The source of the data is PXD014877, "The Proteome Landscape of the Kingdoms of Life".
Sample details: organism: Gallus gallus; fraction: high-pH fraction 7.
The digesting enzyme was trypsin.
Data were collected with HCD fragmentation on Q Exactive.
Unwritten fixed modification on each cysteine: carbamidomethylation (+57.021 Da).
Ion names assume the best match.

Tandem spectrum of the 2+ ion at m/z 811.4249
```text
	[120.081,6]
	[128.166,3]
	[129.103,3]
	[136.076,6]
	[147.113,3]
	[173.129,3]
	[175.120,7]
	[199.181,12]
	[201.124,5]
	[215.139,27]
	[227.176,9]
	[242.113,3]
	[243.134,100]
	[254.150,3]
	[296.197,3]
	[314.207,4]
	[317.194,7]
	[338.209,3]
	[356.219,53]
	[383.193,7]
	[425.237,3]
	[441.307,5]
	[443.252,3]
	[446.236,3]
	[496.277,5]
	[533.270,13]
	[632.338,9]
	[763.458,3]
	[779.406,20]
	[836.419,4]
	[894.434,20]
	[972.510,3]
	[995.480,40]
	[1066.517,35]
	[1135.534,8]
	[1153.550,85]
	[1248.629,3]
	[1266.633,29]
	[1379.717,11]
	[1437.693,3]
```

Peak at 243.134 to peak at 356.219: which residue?
Here the gap is 113.085, a match for leucine or isoleucine (L/I) with its residue mass of 113.084.

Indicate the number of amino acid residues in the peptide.
Residue count: 15.

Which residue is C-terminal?
R, arginine.

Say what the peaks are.
175.12 y1 +R
317.19 y3 +AA
446.24 y4 +E
533.27 y5 +S
632.34 y6 +V
779.41 y7 +F
894.43 y8 +D
995.48 y9 +T
1066.52 y10 +A
1153.55 y11 +S
1266.63 y12 +L
1379.72 y13 +L
243.13 b2 +LE
356.22 b3 +L
1135.53 y11-H2O
1248.63 y12-H2O
338.21 b3-H2O
972.51 b9-H2O
215.14 a2
173.13 int(LS-CO)
199.18 int(LL-CO)
201.12 int(LS)
227.18 int(LL)
296.20 int(LLS-H2O)
314.21 int(LLS)
443.25 int(ELLS)
120.08 imm F

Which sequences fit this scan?
LELLSATDFVSEAAR (0.99)

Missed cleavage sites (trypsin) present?
No missed cleavages.

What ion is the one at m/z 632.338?
At m/z 632.338 the ion is y6, which denotes the last 6 residues (VSEAAR), charge 1+.